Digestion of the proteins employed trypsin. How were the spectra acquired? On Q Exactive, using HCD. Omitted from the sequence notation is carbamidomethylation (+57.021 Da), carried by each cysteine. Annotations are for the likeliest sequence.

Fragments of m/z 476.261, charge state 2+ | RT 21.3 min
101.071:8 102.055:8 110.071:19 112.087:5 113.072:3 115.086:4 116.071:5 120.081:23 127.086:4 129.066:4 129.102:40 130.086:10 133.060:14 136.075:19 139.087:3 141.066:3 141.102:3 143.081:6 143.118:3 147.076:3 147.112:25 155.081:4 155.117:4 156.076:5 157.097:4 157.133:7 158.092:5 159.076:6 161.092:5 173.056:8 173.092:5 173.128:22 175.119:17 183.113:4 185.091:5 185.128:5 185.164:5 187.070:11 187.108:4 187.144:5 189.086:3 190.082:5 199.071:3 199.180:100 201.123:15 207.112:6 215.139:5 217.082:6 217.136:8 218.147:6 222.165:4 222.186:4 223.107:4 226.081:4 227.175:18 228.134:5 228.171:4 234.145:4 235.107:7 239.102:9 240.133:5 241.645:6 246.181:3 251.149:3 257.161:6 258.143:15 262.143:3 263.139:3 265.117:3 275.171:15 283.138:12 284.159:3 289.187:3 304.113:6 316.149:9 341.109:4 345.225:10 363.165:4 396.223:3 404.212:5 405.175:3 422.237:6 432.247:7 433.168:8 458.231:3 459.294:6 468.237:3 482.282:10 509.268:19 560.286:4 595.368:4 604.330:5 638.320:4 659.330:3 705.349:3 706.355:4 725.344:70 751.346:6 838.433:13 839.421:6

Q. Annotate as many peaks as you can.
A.
101.071	Imm-Q
102.055	Imm-E
120.081	Imm-F
129.102	y1-H2O
130.086	y1-NH3
147.112	y1
199.180	a2
227.175	b2
257.161	y2-H2O
258.143	y2-NH3
275.171	y2
304.113	int SES
363.165	int SFQ
422.237	y3
509.268	y4
638.320	y5
659.330	b6-H2O
725.344	y6
838.433	y7

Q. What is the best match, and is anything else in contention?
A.
1. IISESFQK (very high)

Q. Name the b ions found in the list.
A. b2.

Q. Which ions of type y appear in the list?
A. y1, y2, y3, y4, y5, y6 and y7.

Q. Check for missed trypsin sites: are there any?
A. None.